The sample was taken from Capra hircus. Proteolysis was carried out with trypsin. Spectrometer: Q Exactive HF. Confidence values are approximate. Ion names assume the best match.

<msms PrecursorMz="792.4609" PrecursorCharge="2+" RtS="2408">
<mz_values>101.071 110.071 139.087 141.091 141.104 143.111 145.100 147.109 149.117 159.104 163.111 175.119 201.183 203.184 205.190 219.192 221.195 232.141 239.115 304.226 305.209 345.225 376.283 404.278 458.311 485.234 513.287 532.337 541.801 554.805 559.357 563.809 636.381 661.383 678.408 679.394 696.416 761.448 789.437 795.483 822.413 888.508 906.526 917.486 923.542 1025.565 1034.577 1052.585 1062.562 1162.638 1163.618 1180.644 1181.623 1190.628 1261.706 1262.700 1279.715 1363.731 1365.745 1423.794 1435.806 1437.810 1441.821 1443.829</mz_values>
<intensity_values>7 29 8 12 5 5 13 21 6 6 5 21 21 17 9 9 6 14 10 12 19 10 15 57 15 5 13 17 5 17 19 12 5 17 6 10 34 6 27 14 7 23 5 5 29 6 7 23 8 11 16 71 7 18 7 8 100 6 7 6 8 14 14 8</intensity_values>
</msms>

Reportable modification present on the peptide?
Yes, the following: an iTRAQ 8-plex tag on the N-terminus.

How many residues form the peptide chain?
The peptide has 11 residues.

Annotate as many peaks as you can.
{"y1 +R": 175.119, "y2 +G": 232.141, "y3 +L": 345.225, "y4 +L": 458.311, "y5 +T": 559.357, "y6 +H": 696.416, "y7 +V": 795.483, "y8 +Q": 923.542, "y9 +E": 1052.585, "y10 +Q": 1180.644, "b1 +(+304.21)-V": 404.278, "b2 +Q": 532.337, "b3 +E": 661.383, "b4 +Q": 789.437, "b5 +V": 888.508, "b6 +H": 1025.565, "b6(2+)": 513.287, "b7(2+) +T": 563.809, "y6-18": 678.408, "y6-17": 679.394, "y8-17": 906.526, "y9-18": 1034.577, "y10-18": 1162.638, "y10-17": 1163.618, "b7-18(2+)": 554.805, "a1": 376.283, "a4": 761.448, "int. HT": 239.115, "int. QEQV": 485.234, "imm(Q)": 101.071, "imm(H)": 110.071}

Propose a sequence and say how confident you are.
{"(+304.21)-VQEQVHTLLGR": 0.99}

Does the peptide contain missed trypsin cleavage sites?
There are none.